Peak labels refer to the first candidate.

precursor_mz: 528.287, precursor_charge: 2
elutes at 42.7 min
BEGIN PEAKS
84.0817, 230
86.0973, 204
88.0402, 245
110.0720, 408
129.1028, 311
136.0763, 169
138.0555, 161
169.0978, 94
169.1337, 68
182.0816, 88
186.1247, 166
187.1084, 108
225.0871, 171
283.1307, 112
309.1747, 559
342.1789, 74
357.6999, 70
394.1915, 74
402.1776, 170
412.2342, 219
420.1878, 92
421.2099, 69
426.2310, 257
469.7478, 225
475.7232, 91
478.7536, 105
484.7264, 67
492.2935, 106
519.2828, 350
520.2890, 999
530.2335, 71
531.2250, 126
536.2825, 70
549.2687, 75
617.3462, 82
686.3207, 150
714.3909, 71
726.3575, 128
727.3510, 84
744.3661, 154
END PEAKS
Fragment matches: L/I immonium at 86.0973, H immonium at 110.0720, Y immonium at 136.0763, y2-H2O at 187.1084, b5²⁺ at 309.1747, y3 at 342.1789, b6²⁺ at 357.6999, b7²⁺ at 426.2310, b8²⁺ at 469.7478, a4 at 492.2935, parent-H2O²⁺ at 519.2828, b4 at 520.2890, y5 at 536.2825, b5 at 617.3462, b6 at 714.3909
Ranking: {"RLSYPPHSV": 0.99}
Chemical formula: C48H74N14O13; Cleavages seen: 5 of 8; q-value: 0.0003; From protein: Transcription factor 12 (TCF12, Q99081); Residues: 274-282; Species: Homo sapiens; Order not fixed by the main ion series: R1-Y4

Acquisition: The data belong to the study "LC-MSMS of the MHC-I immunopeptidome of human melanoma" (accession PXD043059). The sample was obtained from Homo sapiens. Recorded for this sample: extract: MHC class I immunoprecipitated peptides. These are peptides measured without any protease digest. Mass spectrometer: orbitrap.